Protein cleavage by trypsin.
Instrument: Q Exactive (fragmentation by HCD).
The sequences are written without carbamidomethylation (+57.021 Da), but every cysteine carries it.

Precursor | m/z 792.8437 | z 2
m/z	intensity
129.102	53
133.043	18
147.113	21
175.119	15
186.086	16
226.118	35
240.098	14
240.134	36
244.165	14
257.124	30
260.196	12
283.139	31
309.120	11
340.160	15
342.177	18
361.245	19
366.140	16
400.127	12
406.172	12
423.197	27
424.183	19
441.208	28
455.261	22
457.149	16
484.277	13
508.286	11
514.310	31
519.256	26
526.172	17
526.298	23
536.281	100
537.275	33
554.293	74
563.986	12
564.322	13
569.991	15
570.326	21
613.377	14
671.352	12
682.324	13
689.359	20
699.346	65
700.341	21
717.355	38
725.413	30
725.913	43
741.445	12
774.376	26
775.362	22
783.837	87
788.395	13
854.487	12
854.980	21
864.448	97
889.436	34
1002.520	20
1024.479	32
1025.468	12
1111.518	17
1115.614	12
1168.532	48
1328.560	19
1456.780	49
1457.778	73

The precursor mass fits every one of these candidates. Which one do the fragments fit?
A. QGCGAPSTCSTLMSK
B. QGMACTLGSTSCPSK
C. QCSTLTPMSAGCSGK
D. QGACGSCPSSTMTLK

D, that is, QGACGSCPSSTMTLK. b and y ions with a match: 3 for A, 3 for B, 1 for C and 10 for D.

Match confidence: 0.99
Assigned peaks: 129.102 (y1-18), 133.043 (immonium C(cam)), 147.113 (y1), 186.086 (b2), 240.098 (b3-17), 257.124 (b3), 260.196 (y2), 361.245 (y3), 400.127 (b4-17), 457.149 (b5-17), 783.837 (precursor-18(2+)), 864.448 (y8), 1024.479 (y9), 1111.518 (y10), 1168.532 (y11), 1328.560 (y12)